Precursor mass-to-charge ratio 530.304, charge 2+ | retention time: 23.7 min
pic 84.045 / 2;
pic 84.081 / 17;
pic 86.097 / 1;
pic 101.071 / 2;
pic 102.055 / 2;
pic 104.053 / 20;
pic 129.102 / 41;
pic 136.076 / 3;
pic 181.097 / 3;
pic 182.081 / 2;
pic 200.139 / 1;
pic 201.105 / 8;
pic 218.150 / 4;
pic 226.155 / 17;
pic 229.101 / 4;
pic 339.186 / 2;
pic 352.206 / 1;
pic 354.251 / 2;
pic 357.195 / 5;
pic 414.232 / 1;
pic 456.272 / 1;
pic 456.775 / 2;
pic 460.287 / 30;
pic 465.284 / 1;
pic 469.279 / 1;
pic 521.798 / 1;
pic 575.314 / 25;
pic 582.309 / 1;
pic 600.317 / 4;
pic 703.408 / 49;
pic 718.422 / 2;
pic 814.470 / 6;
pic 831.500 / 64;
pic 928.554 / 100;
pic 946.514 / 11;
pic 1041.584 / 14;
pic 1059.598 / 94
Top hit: MPKKDARTL
How sure: 0.99
Bond coverage: 6 of 8 | Protein match: General transcription factor IIE subunit 1 (GTF2E1, P29083) | Protein positions: 168-176 | Measured neutral mass: 1058.593 Da | Order not shown by the fragments: A6-R7, T8-L9
Fragment annotation:
imm. K-NH3	84.081
imm. L/I	86.097
imm. M	104.053
a2	201.105
internal-PK	226.155
b2	229.101
b3-H2O	339.186
y6²⁺	352.206
internal-PKK	354.251
b3	357.195
b7²⁺	414.232
y8-NH3²⁺	456.272
y4	460.287
internal-PKKD	469.279
y5	575.314
b5-H2O	582.309
b5	600.317
y6	703.408
y7-NH3	814.470
y7	831.500
y8	928.554
precursor	1059.598

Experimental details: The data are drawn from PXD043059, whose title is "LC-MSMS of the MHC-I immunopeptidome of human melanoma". This one is from Homo sapiens. Experimental condition: extract: MHC class I immunoprecipitated peptides. Was there a digestion step? No, the peptides were measured without protease treatment. Run on orbitrap.